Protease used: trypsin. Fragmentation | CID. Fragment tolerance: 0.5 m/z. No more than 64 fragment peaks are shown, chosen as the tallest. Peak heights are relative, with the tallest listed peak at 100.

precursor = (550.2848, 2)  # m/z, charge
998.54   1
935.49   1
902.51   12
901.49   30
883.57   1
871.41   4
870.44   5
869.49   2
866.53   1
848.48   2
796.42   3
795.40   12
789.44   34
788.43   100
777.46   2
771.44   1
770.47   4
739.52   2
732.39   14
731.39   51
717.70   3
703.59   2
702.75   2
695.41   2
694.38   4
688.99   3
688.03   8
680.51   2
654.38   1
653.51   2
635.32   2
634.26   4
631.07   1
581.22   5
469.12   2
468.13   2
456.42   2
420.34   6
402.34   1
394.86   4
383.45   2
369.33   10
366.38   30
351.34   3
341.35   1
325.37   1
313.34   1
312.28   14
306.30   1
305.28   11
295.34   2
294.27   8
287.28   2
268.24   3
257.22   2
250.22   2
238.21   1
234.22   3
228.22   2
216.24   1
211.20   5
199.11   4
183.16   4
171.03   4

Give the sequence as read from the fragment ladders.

For the precursor at m/z 550.2848 in charge state 2+, the neutral mass is 1098.555 Da.

Take water plus a proton (19.018) as the start and read the y series from the C-terminus:
y2 234.22: +215.20 = possibly K/Q + S, or N + T
y3 305.28: +71.06 = A
y4 420.34: +115.06 = D
y6 634.26: +213.92 = possibly D + V, or L/I + T
y7 731.39: +97.13 = P
y8 788.43: +57.04 = G
y9 901.49: +113.06 = L/I
From the end of the y ladder to the whole peptide (MH+): 198.07 = possibly P + T, or V + V

b-ion series, N-terminus onward, starting at 1.007 (a proton):
b2 199.11: +198.10 = possibly P + T, or V + V
b3 312.28: +113.17 = L/I
b4 369.33: +57.05 = G
b6 581.22: +211.89 = possibly D + P, or L/I + V
b8 795.40: +214.18 = possibly D + V, or L/I + T
Final b -> MH+ less water: 286.15 = an unassigned stretch

From b 581.22, y 634.26 and the neutral mass: 114.91 = D
From b 581.22, y 420.34 and the neutral mass: 99.01 = V

That gives <198.10>LGPDVDA<215.20>; these steps do not settle the rest. Mass does not tell L from I, so L stands for either.

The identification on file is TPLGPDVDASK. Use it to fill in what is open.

TP weighs 198.100, for the gap of 198.10.
SK weighs 215.127, for the gap of 215.20.
The peptide's calculated mass is 1098.556 Da.

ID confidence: firm
Peak annotations: 171.03 a2 | 199.11 b2 | 234.22 y2 | 294.27 b3-H2O | 305.28 y3 | 312.28 b3 | 351.34 b4-H2O | 366.38 y7^2 | 369.33 b4 | 394.86 y8^2 | 420.34 y4 | 581.22 b6 | 634.26 y6 | 635.32 y6 13C | 731.39 y7 | 732.39 y7 13C | 770.47 y8-H2O | 777.46 b8-H2O | 788.43 y8 | 789.44 y8 13C | 795.40 b8 | 796.42 b8 13C | 901.49 y9 | 902.51 y9 13C